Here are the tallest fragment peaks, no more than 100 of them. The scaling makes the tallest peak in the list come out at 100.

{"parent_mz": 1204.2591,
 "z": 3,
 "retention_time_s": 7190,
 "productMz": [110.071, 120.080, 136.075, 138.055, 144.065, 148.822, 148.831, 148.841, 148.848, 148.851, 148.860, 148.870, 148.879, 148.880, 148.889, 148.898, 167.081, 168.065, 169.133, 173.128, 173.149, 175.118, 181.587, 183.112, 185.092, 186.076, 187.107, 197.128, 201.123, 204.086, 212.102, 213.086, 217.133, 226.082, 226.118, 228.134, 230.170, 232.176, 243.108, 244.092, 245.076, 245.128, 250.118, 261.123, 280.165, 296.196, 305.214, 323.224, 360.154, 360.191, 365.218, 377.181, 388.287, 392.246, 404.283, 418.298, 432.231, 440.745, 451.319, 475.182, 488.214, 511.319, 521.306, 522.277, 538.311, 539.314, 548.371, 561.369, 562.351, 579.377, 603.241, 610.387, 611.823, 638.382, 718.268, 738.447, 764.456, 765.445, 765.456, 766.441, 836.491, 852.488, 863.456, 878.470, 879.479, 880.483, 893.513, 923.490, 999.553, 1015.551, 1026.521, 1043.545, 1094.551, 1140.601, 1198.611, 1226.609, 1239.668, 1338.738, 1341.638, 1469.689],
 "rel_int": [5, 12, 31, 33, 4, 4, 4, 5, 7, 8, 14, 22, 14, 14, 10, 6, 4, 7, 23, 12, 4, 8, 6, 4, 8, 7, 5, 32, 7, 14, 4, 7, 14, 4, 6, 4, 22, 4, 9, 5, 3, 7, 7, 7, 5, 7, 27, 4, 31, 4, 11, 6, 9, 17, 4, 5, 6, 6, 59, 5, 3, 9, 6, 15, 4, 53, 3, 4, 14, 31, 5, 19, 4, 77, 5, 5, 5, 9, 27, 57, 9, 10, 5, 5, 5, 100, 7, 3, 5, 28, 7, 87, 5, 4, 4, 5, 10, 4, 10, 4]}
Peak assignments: y1 at 451.319; y2 at 579.377; y3 at 765.456; y4 at 836.491; y5 at 893.513; y7 at 1226.609; y8 at 1341.638; y9 at 1469.689; b1 at 392.246; b2 at 539.314; b3 at 638.382; b4 at 766.441; b5 at 880.483; b6 at 1043.545; b7 at 1140.601; b8 at 1239.668; b9 at 1338.738; y2-H2O at 561.369; y2-NH3 at 562.351; y6-NH3 at 1094.551; b2-H2O at 521.306; b5-NH3 at 863.456; b6-NH3 at 1026.521; a2 at 511.319; a3 at 610.387; a4 at 738.447; a5 at 852.488; a6 at 1015.551; int PV-CO at 169.133; int SI-CO at 173.128; int SI-H2O at 183.112; int DP-CO at 185.092; int VS at 187.107; int PV at 197.128; int SI at 201.123; int DP at 213.086; int PF-CO at 217.133; int VQ at 228.134; int QN at 243.108; int DQ at 244.092; int ED at 245.076; int PF at 245.128; int YP at 261.123; int PVV at 296.196; int DPF at 360.154; int YPV at 360.191; int DPFD at 475.182; int PFDQ at 488.214; int PFDQD at 603.241; int PFDQDD at 718.268; immonium F at 120.080; immonium Y at 136.075; whole tag at 305.214
Putative peptide: (+304.21)-SFVQNYPVVSIEDPFDQDDW(+31.99)GAWQK(+304.21)
Probability correct: 0.90
Monoisotopic mass: 3609.7549 Da
Explained intensity: 72%
Observed mass: 3609.755 Da
Residues the ladder does not order: S10-D16, D19-W20

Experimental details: Species sampled: Mus musculus. The sample: material: chondrocytes; extract: total protein (unenriched); fraction: 04. The digest was prepared with trypsin. MS/MS acquired on Orbitrap Fusion Lumos.